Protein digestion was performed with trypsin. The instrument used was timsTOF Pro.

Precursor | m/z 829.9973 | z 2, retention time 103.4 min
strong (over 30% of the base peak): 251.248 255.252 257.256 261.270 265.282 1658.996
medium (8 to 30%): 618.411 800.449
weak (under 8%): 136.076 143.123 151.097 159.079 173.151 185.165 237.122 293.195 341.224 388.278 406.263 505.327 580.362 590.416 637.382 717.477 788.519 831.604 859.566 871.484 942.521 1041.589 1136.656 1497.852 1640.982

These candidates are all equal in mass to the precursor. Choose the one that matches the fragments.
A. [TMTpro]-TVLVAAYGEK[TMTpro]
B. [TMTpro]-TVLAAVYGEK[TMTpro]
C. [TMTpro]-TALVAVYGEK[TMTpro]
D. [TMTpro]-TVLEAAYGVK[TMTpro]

A, [TMTpro]-TVLVAAYGEK[TMTpro].

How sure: 99%
Peak assignments:
mz,ion
580.362,y_2
637.382,y_3
800.449,y_4
871.484,y_5
942.521,y_6
1041.589,y_7
406.263,b_1
505.327,b_2
618.411,b_3
717.477,b_4
788.519,b_5
859.566,b_6
1136.656,y_8-H2O
590.416,a_3
1658.996,parent
136.076,imm. Y